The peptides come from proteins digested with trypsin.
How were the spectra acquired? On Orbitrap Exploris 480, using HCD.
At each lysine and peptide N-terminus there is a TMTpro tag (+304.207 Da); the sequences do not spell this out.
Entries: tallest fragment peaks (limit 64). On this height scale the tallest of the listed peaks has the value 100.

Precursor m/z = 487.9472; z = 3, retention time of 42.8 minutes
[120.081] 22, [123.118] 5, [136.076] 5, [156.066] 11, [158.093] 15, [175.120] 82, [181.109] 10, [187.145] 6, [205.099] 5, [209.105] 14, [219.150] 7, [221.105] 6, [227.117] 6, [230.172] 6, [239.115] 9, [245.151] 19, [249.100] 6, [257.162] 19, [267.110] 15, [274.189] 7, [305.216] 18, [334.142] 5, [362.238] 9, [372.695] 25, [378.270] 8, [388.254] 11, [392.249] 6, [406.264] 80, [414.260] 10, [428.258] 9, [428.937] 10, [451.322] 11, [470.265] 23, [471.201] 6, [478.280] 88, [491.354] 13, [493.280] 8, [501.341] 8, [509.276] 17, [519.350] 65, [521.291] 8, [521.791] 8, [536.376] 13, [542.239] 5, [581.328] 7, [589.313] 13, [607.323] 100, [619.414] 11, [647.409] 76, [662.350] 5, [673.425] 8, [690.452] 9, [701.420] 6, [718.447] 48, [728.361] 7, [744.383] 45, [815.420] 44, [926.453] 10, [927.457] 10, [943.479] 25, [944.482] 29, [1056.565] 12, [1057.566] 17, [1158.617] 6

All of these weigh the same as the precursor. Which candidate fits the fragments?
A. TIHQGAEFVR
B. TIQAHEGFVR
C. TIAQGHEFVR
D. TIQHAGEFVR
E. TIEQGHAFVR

B, peptide TIQAHEGFVR. How many b and y ions does each candidate match? 7 for A, 15 for B, 10 for C, 11 for D and 7 for E.

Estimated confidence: very high, 99%
Marked peaks: y5+ (607.323); y4+ (478.280); y1+ (175.120); b1+ (406.264); b3+ (647.409); b2+ (519.350); b4+ (718.447); y6+ (744.383); y7+ (815.420); y8+ isotope (944.482); y8+ (943.479); y6++ (372.695); immonium F (120.081); y2-NH3+ (257.162); tag ion (305.216); HE internal (267.110); y1-NH3+ (158.093); AH internal (209.105); y5-H2O+ (589.313); a2+ (491.354); y9+ (1056.565); a3+ (619.414); AH-CO internal (181.109); y8-NH3+ isotope (927.457); y8-NH3+ (926.453); b5++ (428.258); a4+ (690.452); HE-CO internal (239.115); b7++ isotope (521.791); b7++ (521.291); b2-H2O+ (501.341); a1+ (378.270); y2+ (274.189); HE-H2O internal (249.100); HEGF internal (471.201); b4-NH3+ (701.420); EGF internal (334.142); GF internal (205.099)